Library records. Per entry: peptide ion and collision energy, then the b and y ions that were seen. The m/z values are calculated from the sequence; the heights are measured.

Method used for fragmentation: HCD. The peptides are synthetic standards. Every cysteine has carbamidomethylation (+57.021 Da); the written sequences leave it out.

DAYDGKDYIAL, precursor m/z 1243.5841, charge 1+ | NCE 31
350.135 15% b3
465.162 13% b4
522.183 13% b5
650.278 30% b6
765.305 100% b7
928.368 71% b8
1041.452 35% b9
1112.490 20% b10

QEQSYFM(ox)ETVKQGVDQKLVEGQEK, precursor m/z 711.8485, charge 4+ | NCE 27
147.113 9% y1
258.108 21% b2
276.155 3% y2
386.167 6% b3
461.235 11% y4
465.766 3% y8++
529.290 4% y14+++
529.796 32% y9++
590.278 14% y5
639.009 5% y17+++
665.354 6% y12++
688.021 24% y18+++
689.346 28% y6
694.314 10% b11++
729.383 5% y13++
737.044 100% y19+++
791.398 53% y20+++
793.431 8% y14++
802.430 30% y7
820.409 70% y21+++
842.965 6% y15++
857.079 8% b22+++
863.095 27% y22+++
893.489 8% y16++
906.109 5% y23+++
958.010 5% y17++
1221.086 3% b21++

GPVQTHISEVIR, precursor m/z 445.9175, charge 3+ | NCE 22
155.081 34% b2
175.119 2% y1
194.139 1% y3++
254.150 10% b3
288.203 2% y2
302.177 1% y5++
310.661 3% b6++
358.719 3% y6++
367.203 4% b7++
382.208 4% b4
387.271 4% y3
410.719 2% b8++
427.248 46% y7++
475.241 1% b9++
477.772 28% y8++
483.256 1% b5
516.314 6% y4
524.775 1% b10++
541.801 40% y9++
591.336 100% y10++
603.346 21% y5
620.315 8% b6
639.862 2% y11++
716.430 5% y6
733.399 1% b7
853.489 2% y7
949.474 1% b9
954.537 2% y8
1048.542 1% b10

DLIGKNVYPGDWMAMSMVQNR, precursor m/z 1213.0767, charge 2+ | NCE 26
229.118 11% b2
342.202 8% b3
399.224 8% b4
527.319 8% b5
641.362 16% b6
734.361 11% y6
740.430 58% b7
903.493 100% b8
1042.479 34% y18++
1099.021 28% y19++
1155.563 37% y20++
1172.595 51% b11
1253.559 33% y10
1522.660 73% y13
1685.723 12% y14

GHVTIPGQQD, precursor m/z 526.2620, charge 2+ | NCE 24
134.045 57% y1
195.088 12% b2
262.103 35% y2
395.204 17% b4
459.743 32% b9++
508.288 60% b5
544.236 100% y5
790.421 35% b8

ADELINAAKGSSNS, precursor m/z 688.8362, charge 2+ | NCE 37
106.050 2% y1
187.071 69% b2
220.093 4% y2
307.125 2% y3
316.114 100% b3
394.157 1% y4
429.198 27% b4
451.178 2% y5
542.282 2% b5
579.273 24% y6
650.310 15% y7
656.325 1% b6
721.348 9% y8
727.362 1% b7
798.399 1% b8
835.390 17% y9
948.474 7% y10
983.516 1% b10
1061.559 1% y11

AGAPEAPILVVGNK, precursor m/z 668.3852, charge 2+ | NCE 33
129.066 15% b2
147.113 62% y1
200.103 8% b3
261.156 21% y2
297.156 64% b4
318.177 36% y3
417.246 58% y4
426.198 42% b5
497.235 44% b6
516.314 33% y5
629.398 21% y6
707.372 22% b8
820.456 26% b9
839.535 100% y8
910.572 42% y9
919.525 10% b10
1039.615 27% y10

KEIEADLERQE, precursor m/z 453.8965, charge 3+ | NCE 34
148.060 33% y1
250.639 2% b4++
258.145 13% b2
276.119 3% y2
337.677 6% y5++
371.229 29% b3
432.220 56% y3
500.271 29% b4
542.785 5% b9++
561.263 100% y4
571.309 20% b5
606.815 2% b10++
674.347 29% y5
686.336 52% b6
789.374 10% y6
799.420 4% b7
860.411 2% y7
1084.563 1% b9

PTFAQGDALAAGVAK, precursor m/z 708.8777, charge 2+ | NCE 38
147.113 67% y1
199.108 100% b2
218.150 69% y2
317.218 10% y3
346.176 61% b3
374.240 55% y4
417.213 38% b4
445.277 60% y5
516.314 63% y6
629.398 23% y7
700.435 12% y8
788.357 14% b8
815.462 11% y9
872.484 53% y10
901.441 15% b9
1000.542 14% y11
1071.579 33% y12
1218.648 14% y13

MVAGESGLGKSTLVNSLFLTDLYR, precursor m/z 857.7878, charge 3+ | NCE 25
175.119 6% y1
231.116 42% b2
302.153 16% b3
338.182 9% y2
359.175 4% b4
451.266 11% y3
464.250 4% y7++
488.217 12% b5
520.792 2% y8++
559.779 3% b12++
564.308 1% y9++
566.293 20% y4
575.249 6% b6
616.321 12% b13++
621.330 2% y10++
632.271 2% b7
665.855 10% b14++
667.341 54% y5
670.864 2% y11++
722.877 11% b15++
745.355 10% b8
766.393 27% b16++
780.425 54% y6
802.376 2% b9
822.935 6% b17++
885.493 1% y15++
896.469 5% b18++
914.004 8% y16++
927.493 100% y7
930.471 5% b10
953.011 2% b19++
970.546 3% y17++
999.057 8% y18++
1003.535 2% b20++
1017.503 1% b11
1040.578 18% y8
1042.573 17% y19++
1061.048 1% b21++
1107.094 3% y20++
1118.551 5% b12
1127.609 20% y9
1135.605 13% y21++
1171.124 34% y22++
1220.658 3% y23++
1231.635 12% b13
1241.652 25% y10
1330.703 8% b14
1340.721 6% y11
1444.746 2% b15
1453.805 1% y12
1531.778 1% b16
1641.885 1% y14
1644.863 1% b17

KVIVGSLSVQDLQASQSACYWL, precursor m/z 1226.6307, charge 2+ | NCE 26
228.171 9% b2
318.181 100% y2
341.255 52% b3
440.323 69% b4
481.245 44% y3
497.345 16% b5
563.827 4% b11++
584.377 24% b6
641.275 58% y4
684.398 6% b13++
697.461 88% b7
712.312 15% y5
719.917 16% b14++
763.433 6% b15++
784.493 55% b8
799.344 24% y6
827.462 14% b16++
870.978 39% b17++
883.561 93% b9
906.497 18% b18++
927.403 22% y7
986.512 47% b19++
1011.620 61% b10
1014.435 35% y8
1068.044 38% b20++
1085.472 32% y9
1126.647 47% b11
1161.083 60% b21++
1213.531 23% y10
1239.731 66% b12
1367.789 58% b13
1438.826 42% b14
1525.858 10% b15

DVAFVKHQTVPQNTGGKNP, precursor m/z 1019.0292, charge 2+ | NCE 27
286.140 10% b3
433.208 12% b4
472.251 5% y5
532.277 9% b5
687.342 4% y7
876.463 4% y16++
904.476 37% b17++
911.982 5% y17++
912.453 59% y9
925.489 7% b8
961.498 100% b18++
961.516 100% y18++
1026.537 7% b9
1125.605 60% b10
1350.716 4% b12
1377.687 12% y13

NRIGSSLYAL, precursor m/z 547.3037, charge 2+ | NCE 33
132.102 29% y1
203.139 32% y2
271.151 3% b2
308.164 1% b6++
364.706 3% b7++
366.202 1% y3
384.235 1% b3
441.257 1% b4
446.238 1% b8++
528.289 2% b5
615.321 22% b6
728.405 100% b7
891.468 63% b8
962.505 21% b9